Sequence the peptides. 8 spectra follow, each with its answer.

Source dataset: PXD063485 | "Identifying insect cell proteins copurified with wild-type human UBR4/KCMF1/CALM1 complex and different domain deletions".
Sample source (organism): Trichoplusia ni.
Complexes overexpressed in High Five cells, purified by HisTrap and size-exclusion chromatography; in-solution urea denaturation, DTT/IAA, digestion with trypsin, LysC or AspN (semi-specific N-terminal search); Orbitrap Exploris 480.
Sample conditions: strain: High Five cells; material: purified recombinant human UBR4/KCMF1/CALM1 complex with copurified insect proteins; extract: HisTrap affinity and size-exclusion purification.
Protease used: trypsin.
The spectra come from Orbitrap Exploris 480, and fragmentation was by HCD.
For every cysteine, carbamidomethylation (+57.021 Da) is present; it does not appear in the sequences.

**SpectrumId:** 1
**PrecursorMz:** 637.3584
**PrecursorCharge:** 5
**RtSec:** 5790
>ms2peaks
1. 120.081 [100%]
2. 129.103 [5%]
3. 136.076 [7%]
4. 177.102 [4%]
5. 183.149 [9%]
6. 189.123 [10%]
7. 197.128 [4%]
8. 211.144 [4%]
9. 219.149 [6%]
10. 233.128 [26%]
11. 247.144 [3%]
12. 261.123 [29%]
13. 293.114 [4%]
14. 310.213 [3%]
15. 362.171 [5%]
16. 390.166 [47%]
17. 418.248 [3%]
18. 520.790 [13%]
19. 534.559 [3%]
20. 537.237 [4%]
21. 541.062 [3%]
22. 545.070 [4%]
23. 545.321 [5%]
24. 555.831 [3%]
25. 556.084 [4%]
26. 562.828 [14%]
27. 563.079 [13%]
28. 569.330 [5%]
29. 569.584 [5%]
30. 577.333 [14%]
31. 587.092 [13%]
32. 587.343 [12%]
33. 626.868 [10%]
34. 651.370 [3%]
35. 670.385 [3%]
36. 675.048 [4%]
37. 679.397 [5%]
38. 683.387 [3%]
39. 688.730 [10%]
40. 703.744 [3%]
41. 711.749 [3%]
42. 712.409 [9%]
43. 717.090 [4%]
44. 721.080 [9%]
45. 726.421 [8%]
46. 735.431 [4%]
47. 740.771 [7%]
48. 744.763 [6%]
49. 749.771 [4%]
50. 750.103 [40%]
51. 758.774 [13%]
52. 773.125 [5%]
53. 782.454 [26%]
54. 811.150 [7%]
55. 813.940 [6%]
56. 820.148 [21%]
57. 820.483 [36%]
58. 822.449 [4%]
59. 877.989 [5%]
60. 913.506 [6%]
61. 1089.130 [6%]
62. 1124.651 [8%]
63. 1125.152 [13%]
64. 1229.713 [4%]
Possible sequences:
#1 RQPAGPKPAHIVSGTEKPVLLAPIPYEFVA (probable, 90%)
Modifications: none
Theoretical neutral mass: 3181.7652 Da
Species: Trichoplusia ni
Observed mass: 3181.756 Da
Assigned peaks: 120.08 (imm(F)), 136.08 (imm(Y)), 183.15 (internal-PI-CO), 189.12 (y2), 197.13 (internal-PV), 211.14 (internal-PI), 219.15 (internal-FV-CO), 233.13 (internal-PY-CO), 247.14 (internal-FV), 261.12 (internal-PY), 293.11 (internal-YE), 310.21 (internal-PVL), 390.17 (internal-PYE), 418.25 (b12^3), 520.79 (b10^2), 537.24 (internal-PYEF), 577.33 (b11^2), 626.87 (b12^2), 670.39 (b13^2), 688.73 (b20^3), 726.42 (b21^3), 735.43 (b7), 750.10 (b22^3), 782.45 (b23^3), 813.94 (b16^2), 820.15 (b24^3), 820.48 (b24^3 M+1), 877.99 (b17^2), 913.51 (y17-H2O^2), 1089.13 (b21^2), 1124.65 (b22^2), 1125.15 (b22^2 M+1), 1229.71 (b24^2)

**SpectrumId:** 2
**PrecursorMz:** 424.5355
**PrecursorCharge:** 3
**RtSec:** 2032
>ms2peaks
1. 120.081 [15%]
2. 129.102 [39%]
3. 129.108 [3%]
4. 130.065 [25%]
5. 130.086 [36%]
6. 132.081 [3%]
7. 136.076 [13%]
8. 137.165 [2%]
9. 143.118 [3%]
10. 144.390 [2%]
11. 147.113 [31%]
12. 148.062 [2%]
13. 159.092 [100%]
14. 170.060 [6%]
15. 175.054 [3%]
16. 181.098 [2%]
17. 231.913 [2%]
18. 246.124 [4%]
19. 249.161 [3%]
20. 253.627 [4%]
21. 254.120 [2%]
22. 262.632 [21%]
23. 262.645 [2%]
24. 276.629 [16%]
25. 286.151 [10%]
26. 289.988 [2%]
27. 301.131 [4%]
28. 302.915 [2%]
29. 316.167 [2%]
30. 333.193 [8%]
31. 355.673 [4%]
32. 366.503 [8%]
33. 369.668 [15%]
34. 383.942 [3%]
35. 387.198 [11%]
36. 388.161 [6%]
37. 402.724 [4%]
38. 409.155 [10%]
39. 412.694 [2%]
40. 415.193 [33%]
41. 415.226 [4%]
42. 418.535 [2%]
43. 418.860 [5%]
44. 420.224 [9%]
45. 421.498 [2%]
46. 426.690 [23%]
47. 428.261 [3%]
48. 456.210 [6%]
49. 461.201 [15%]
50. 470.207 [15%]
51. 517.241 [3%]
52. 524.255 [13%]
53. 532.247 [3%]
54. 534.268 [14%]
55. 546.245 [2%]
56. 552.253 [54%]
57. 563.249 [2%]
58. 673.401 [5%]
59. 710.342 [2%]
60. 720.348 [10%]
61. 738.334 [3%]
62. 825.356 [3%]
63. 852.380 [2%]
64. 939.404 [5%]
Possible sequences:
#1 REEHWNSWK (confident, 99%)
Modifications: none
Theoretical neutral mass: 1270.5843 Da
Species: Trichoplusia ni
Observed mass: 1270.585 Da
Assigned peaks: 129.10 (y1-H2O), 130.09 (y1-NH3), 147.11 (y1), 159.09 (imm(W)), 276.63 (b4^2), 286.15 (b2), 301.13 (internal-WN), 316.17 (y2-NH3), 333.19 (y2), 369.67 (b5^2), 387.20 (a3), 388.16 (internal-WNS), 415.19 (b3), 418.54 (parent-H2O^3), 418.86 (parent-NH3^3), 420.22 (y3), 426.69 (b6^2), 461.20 (b7-H2O^2), 470.21 (b7^2), 517.24 (y4-NH3), 524.26 (a4), 534.27 (y4), 552.25 (b4), 563.25 (b8^2), 710.34 (a5), 720.35 (y5), 738.33 (b5), 852.38 (b6), 939.40 (b7)

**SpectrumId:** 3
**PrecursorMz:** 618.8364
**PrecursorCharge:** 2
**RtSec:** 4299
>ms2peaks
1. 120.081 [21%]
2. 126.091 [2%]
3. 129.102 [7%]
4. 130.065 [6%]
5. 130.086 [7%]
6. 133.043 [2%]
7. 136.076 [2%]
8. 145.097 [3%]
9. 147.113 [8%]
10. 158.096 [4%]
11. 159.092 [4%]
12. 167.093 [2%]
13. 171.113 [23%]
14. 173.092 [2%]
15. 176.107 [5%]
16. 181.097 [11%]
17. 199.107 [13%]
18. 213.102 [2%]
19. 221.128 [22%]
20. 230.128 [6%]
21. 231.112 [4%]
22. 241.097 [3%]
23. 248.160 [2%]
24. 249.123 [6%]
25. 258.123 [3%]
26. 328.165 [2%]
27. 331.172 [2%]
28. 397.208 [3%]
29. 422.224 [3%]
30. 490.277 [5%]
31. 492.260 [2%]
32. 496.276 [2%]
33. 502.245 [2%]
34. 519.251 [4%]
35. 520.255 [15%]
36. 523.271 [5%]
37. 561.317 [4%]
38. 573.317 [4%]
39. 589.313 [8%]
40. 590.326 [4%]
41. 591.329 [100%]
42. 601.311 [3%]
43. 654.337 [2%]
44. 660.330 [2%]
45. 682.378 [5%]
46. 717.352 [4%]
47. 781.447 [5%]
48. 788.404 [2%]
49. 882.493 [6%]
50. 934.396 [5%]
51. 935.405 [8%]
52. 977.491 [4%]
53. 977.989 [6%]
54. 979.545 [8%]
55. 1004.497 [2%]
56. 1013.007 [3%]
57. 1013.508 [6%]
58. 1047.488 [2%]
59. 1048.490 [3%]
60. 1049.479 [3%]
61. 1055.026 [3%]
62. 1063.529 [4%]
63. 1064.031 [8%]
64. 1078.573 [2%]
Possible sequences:
#1 WAPTVSVVSYK (probable, 90%)
Modifications: none
Theoretical neutral mass: 1235.6550 Da
Species: Trichoplusia ni
Observed mass: 1235.658 Da
Assigned peaks: 129.10 (y1-H2O), 130.09 (y1-NH3), 136.08 (imm(Y)), 147.11 (y1), 159.09 (imm(W)), 230.13 (a2), 258.12 (b2), 397.21 (y3), 490.28 (y9^2), 496.28 (y4), 682.38 (y6), 781.45 (y7), 882.49 (y8), 979.55 (y9)

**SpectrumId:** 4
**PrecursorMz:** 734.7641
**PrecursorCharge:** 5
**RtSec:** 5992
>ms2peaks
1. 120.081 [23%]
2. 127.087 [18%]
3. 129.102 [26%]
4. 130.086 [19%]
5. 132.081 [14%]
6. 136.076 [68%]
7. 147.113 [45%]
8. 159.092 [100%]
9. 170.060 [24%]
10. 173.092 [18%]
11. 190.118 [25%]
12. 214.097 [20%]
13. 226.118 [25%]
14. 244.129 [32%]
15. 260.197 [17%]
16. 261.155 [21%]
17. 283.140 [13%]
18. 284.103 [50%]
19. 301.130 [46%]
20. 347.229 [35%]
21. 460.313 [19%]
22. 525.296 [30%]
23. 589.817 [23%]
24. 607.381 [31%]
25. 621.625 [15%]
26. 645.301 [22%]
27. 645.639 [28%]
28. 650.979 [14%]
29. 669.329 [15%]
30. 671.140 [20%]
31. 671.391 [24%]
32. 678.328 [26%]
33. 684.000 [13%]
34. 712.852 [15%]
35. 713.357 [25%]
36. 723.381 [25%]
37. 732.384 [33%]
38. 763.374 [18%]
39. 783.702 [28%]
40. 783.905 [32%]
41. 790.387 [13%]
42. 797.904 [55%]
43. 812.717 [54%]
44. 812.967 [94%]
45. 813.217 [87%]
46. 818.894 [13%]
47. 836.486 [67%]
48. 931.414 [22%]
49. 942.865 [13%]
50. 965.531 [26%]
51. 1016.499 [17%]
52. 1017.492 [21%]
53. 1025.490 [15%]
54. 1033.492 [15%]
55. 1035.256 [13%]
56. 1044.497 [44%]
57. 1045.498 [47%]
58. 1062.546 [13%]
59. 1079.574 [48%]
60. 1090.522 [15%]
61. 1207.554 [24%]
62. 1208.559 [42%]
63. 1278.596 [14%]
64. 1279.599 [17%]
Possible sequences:
#1 WNLNNGVTLVARCEHDAVMQGPQNETQFLSIK (probable, 90%)
Modifications: only the fixed ones
Theoretical neutral mass: 3668.7828 Da
Species: Trichoplusia ni
Observed mass: 3668.784 Da
Assigned peaks: 120.08 (imm(F)), 129.10 (y1-H2O), 130.09 (y1-NH3), 147.11 (y1), 159.09 (imm(W)), 260.20 (y2), 283.14 (internal-QGP), 284.10 (b2-NH3), 301.13 (b2), 347.23 (y3), 460.31 (y4), 607.38 (y5), 650.98 (b17^3), 684.00 (b18^3), 836.49 (y7), 965.53 (y8), 1016.50 (b18-H2O^2), 1025.49 (b18^2), 1062.55 (y9-NH3), 1079.57 (y9)

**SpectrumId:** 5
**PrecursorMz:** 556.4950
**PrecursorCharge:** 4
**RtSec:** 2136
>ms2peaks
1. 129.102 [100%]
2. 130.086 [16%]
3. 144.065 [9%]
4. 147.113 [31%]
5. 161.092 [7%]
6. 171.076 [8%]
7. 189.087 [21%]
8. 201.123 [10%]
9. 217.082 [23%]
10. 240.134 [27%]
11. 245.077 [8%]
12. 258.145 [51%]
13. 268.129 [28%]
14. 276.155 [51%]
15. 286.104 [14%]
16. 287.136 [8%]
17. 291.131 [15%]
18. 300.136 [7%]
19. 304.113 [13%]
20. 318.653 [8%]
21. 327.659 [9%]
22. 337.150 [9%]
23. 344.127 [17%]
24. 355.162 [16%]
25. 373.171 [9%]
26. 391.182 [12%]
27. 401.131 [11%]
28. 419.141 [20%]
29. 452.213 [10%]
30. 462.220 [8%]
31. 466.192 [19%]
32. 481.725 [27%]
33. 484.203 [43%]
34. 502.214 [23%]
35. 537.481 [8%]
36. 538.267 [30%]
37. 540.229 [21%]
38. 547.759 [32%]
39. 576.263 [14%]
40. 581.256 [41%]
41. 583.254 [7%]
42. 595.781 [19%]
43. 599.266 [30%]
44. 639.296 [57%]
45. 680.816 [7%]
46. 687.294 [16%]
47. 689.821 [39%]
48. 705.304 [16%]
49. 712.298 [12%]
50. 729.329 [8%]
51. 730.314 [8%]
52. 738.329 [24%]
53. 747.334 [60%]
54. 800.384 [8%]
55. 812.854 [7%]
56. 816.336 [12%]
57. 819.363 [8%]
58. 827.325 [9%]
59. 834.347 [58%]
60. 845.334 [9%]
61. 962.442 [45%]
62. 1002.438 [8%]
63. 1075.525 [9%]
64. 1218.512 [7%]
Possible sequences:
#1 EKDEPMDTSDIKEENADEK (confident, 99%)
Modifications: none
Theoretical neutral mass: 2221.9533 Da
Species: Trichoplusia ni
Observed mass: 2221.951 Da
Assigned peaks: 129.10 (y1-H2O), 130.09 (y1-NH3), 147.11 (y1), 161.09 (internal-TS-CO), 171.08 (internal-TS-H2O), 189.09 (internal-TS), 217.08 (internal-DT), 240.13 (b2-H2O), 245.08 (internal-DE), 258.15 (b2), 276.16 (y2), 286.10 (internal-DTS-H2O), 291.13 (b5-H2O^2), 300.14 (b5^2), 304.11 (internal-DTS), 344.13 (internal-PMD), 355.16 (b3-H2O), 373.17 (b3), 391.18 (y3), 419.14 (internal-DTSD), 462.22 (y4), 481.73 (y8^2), 484.20 (b4-H2O), 502.21 (b4), 538.27 (y9^2), 576.26 (y5), 581.26 (b5-H2O), 595.78 (y10^2), 599.27 (b5), 639.30 (y11^2), 680.82 (y12-H2O^2), 687.29 (y6-H2O), 689.82 (y12^2), 705.30 (y6), 712.30 (b6-H2O), 730.31 (b6), 738.33 (y13-H2O^2), 747.33 (y13^2), 812.85 (y14^2), 816.34 (y7-H2O), 827.33 (b7-H2O), 834.35 (y7), 845.33 (b7), 962.44 (y8), 1075.53 (y9)

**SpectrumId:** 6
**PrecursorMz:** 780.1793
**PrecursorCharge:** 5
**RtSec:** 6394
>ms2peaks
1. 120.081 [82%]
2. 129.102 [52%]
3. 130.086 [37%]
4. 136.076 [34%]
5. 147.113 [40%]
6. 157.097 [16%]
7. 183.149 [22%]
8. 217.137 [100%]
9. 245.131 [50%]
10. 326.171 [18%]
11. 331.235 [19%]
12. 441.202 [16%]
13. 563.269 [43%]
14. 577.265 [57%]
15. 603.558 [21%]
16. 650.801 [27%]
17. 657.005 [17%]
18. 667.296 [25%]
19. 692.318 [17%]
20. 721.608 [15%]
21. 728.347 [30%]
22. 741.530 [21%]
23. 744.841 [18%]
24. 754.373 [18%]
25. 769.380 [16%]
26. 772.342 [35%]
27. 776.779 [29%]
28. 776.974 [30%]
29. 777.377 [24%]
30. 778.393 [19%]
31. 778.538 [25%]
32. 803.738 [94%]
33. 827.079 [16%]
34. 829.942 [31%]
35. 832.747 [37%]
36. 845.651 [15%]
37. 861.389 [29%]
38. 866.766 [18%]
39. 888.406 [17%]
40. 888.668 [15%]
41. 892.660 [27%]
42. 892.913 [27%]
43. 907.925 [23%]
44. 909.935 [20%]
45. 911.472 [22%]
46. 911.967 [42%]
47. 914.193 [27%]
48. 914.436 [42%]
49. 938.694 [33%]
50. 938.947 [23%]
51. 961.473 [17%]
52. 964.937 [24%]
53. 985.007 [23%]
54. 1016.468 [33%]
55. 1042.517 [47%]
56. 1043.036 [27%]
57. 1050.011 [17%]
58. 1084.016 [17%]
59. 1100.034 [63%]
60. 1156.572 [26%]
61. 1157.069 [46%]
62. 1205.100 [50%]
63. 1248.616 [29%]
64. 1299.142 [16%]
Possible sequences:
#1 MLFNHEPFHFTSPLDDFYNNLRQGNYRPDIAK (probable, 90%)
Modifications: none
Theoretical neutral mass: 3895.8529 Da
Species: Trichoplusia ni
Observed mass: 3895.860 Da
Assigned peaks: 120.08 (imm(F)), 129.10 (y1-H2O), 130.09 (y1-NH3), 136.08 (imm(Y)), 147.11 (y1), 217.14 (a2), 245.13 (b2), 326.17 (internal-PLD), 331.24 (y3), 441.20 (internal-PLDD), 577.27 (b9^2), 650.80 (b10^2), 657.01 (y16^3), 692.32 (b11-H2O^2), 744.84 (b12^2), 772.34 (b6), 776.78 (parent-NH3^5), 776.97 (parent-NH3^5 M+1), 803.74 (y20^3), 829.94 (y14^2), 832.75 (y21^3), 911.47 (y15^2), 911.97 (y15^2 M+1), 964.94 (b16^2), 985.01 (y16^2), 1016.47 (b8), 1042.52 (y17^2), 1100.03 (y18^2), 1156.57 (y19^2), 1157.07 (y19^2 M+1), 1205.10 (y20^2), 1248.62 (y21^2), 1299.14 (y22^2)

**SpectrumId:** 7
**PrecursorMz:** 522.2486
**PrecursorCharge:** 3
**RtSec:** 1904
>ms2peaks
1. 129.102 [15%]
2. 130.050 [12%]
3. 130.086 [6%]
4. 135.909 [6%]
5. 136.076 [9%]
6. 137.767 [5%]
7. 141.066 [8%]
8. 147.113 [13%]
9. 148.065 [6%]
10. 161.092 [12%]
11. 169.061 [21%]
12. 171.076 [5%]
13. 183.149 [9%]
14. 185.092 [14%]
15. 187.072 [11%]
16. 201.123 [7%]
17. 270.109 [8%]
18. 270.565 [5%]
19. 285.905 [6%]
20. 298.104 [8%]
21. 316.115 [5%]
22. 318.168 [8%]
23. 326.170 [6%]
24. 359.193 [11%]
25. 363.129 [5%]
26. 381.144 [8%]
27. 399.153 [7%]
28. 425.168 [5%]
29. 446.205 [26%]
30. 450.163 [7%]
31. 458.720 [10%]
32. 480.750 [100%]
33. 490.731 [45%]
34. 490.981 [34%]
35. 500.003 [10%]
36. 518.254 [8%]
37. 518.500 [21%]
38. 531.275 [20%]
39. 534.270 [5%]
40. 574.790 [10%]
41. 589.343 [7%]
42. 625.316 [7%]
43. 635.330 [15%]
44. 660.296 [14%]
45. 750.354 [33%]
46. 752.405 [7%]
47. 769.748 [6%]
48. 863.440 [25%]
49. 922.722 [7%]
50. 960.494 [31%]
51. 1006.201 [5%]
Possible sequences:
#1 EGETSTPIDNRSMK (confident, 99%)
Modifications: none
Theoretical neutral mass: 1563.7199 Da
Species: Trichoplusia ni
Observed mass: 1563.724 Da
Assigned peaks: 129.10 (y1-H2O), 130.09 (y1-NH3), 147.11 (y1), 169.06 (b2-H2O), 187.07 (b2), 298.10 (b3-H2O), 316.12 (b3), 318.17 (y5^2), 326.17 (internal-PID), 399.15 (b4-H2O), 480.75 (y8^2), 531.28 (y9^2), 574.79 (y10^2), 625.32 (y11^2), 635.33 (y5), 750.35 (y6), 863.44 (y7), 960.49 (y8)

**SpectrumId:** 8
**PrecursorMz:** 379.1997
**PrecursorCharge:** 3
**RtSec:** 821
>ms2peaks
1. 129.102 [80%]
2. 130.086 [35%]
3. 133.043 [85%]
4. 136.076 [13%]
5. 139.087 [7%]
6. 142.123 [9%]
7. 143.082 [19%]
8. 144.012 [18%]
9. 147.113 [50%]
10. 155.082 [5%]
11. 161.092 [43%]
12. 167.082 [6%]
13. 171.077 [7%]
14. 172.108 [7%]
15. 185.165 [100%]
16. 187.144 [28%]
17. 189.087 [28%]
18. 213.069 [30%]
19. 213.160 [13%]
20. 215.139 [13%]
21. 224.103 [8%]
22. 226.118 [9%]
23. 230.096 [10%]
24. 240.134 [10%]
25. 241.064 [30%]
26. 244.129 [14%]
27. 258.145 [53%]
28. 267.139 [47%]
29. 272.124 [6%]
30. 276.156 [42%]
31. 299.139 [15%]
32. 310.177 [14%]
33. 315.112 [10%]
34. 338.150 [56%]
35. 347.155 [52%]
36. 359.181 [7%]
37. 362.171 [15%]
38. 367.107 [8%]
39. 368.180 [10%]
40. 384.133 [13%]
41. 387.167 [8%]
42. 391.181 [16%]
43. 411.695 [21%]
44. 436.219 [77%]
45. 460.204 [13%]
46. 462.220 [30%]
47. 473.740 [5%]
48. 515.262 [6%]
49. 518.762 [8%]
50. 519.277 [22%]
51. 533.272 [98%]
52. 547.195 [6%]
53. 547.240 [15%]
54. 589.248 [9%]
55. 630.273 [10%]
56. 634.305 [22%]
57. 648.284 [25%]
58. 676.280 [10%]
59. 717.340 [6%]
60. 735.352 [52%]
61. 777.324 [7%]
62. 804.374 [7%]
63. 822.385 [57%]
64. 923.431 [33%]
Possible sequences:
#1 VITSTDKDEK (confident, 99%)
Modifications: none
Theoretical neutral mass: 1134.5768 Da
Species: Trichoplusia ni
Observed mass: 1134.577 Da
Assigned peaks: 129.10 (y1-H2O), 130.09 (y1-NH3), 147.11 (y1), 185.17 (a2), 213.16 (b2), 258.15 (y2-H2O), 276.16 (y2), 368.18 (y6^2), 391.18 (y3), 411.70 (y7^2), 460.20 (internal-TDKD), 462.22 (y8^2), 518.76 (y9^2), 519.28 (y4), 634.31 (y5), 717.34 (y6-H2O), 735.35 (y6), 804.37 (y7-H2O), 822.39 (y7), 923.43 (y8)